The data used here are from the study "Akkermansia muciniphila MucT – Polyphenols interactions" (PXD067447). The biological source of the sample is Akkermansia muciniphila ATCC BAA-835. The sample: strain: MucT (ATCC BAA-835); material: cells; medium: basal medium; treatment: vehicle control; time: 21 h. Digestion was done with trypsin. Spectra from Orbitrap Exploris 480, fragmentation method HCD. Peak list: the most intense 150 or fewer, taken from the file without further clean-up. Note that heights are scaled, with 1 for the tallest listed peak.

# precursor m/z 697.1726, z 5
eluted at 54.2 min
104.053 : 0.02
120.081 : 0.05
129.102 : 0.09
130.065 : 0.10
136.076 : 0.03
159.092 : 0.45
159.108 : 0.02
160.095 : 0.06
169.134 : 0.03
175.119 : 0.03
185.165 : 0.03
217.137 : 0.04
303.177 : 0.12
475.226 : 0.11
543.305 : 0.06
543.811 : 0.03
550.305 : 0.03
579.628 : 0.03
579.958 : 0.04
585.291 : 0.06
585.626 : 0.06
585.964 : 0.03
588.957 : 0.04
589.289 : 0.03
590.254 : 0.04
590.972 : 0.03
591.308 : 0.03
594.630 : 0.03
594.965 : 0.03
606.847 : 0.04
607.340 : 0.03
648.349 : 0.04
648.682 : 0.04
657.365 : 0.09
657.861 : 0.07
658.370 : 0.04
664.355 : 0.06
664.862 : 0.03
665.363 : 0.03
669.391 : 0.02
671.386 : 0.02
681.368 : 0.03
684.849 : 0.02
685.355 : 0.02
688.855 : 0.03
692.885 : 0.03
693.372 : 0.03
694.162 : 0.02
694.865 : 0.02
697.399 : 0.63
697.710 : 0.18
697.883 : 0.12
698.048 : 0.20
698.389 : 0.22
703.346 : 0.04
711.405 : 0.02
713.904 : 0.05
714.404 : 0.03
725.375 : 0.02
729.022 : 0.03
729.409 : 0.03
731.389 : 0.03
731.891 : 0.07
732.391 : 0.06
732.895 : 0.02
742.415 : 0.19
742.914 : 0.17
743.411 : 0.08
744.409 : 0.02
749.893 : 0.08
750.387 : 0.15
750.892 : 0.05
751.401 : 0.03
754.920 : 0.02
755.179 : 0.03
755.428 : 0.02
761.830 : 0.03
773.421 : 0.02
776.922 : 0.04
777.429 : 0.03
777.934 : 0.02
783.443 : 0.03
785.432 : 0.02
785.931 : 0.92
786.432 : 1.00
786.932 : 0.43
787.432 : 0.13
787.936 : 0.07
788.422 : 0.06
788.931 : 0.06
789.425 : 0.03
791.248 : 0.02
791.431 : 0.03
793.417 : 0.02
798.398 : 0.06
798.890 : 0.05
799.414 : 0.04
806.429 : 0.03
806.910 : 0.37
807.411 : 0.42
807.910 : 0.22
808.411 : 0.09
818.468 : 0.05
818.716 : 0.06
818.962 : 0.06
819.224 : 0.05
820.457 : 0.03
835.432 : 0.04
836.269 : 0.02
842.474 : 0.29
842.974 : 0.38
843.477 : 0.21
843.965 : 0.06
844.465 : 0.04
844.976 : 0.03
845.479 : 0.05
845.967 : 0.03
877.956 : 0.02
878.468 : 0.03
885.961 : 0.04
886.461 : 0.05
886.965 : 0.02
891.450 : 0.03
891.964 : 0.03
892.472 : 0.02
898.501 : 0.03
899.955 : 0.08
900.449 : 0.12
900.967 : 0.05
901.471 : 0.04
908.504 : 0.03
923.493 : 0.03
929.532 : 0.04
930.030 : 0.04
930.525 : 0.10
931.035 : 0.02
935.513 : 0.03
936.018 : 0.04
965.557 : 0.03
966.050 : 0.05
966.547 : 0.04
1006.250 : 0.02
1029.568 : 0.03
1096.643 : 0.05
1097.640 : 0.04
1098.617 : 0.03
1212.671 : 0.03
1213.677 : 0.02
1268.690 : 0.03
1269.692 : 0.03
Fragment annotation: 175.119 y1 +R | 303.177 y3 +GA | 475.226 y5 +GD | 590.254 y6 +D | 703.346 y7 +L | 543.305 y10++ +RLI | 657.365 y12++ +ID | 713.904 y13++ +I | 742.415 y14++ +G | 785.931 y15++ +S | 842.474 y16++ +I | 935.513 y17++ +W | 786.432 b6 | 550.305 b9++ +IEA | 1212.671 b10 +I | 606.847 b10++ | 664.355 b11++ +D | 749.893 b13++ +GN | 806.910 b14++ +N | 899.955 b15++ +W | 648.349 y12-H2O++ | 776.922 y15-H2O++ | 217.137 a2 | 104.053 imm(M) | 159.092 imm(W) | 160.095 imm(W) iso1 | 543.811 y10++ iso1 | 657.861 y12++ iso1 | 664.862 b11++ iso1 | 665.363 b11++ iso2 | 714.404 y13++ iso1 | 742.914 y14++ iso1 | 743.411 y14++ iso2 | 777.429 y15-H2O++ iso1 | 777.934 y15-H2O++ iso2 | 787.432 b6 iso1 | 807.411 b14++ iso1 | 807.910 b14++ iso2 | 808.411 b14++ iso3 | 842.974 y16++ iso1 | 843.477 y16++ iso2 | 900.449 b15++ iso1 | 936.018 y17++ iso1 | 1213.677 b10 iso1
Candidate: IMKEQRIEAIDGNNWISGIIDRLILDGDGAR - very high
Modified residues: none | Monoisotopic mass: 3480.8147 Da | Precursor mass error: +3.4 ppm | Bonds covered: 17 of 30 | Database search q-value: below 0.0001 | Species: Akkermansia muciniphila | Precursor neutral mass: 3480.827 Da | Order not shown by the fragments: I1-R6, I7-A9, G12-N13, I20-D21, R22-I24, G27-D28, G29-A30